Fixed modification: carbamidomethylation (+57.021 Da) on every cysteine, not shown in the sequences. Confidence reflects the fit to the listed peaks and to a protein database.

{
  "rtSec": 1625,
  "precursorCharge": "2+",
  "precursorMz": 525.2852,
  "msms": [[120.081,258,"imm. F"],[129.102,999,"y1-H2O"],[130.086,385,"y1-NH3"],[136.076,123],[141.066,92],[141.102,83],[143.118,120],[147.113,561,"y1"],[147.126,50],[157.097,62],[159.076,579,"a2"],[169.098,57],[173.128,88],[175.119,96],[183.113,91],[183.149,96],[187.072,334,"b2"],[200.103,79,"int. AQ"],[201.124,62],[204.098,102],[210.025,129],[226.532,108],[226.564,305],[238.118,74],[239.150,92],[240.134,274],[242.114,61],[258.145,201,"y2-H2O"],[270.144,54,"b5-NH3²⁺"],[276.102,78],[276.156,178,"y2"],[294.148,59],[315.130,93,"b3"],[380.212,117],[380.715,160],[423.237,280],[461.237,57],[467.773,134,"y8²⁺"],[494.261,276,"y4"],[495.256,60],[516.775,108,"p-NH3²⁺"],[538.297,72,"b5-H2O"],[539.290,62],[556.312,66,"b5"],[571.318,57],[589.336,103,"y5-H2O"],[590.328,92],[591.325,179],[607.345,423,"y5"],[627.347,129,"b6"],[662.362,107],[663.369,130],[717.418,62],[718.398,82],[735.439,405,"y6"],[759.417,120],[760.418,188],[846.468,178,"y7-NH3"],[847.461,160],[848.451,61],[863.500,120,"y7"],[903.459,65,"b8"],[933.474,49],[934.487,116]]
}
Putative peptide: DAQKLAFEK
Assignment confidence: 0.99
PTMs: none
Formula: C47H76N12O15
Explained intensity: 57%
Cleavages seen: 8 of 8
Measured neutral mass: 1048.556 Da
Residues whose order the peaks leave open: none

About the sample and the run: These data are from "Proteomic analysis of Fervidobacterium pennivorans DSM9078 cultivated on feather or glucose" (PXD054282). Material from Fervidobacterium pennivorans DSM 9078 was analysed. Sample details: strain: DSM 9078; genome: CP003260. Proteins were cut into peptides with trypsin. These spectra were measured on Orbitrap Exploris 480.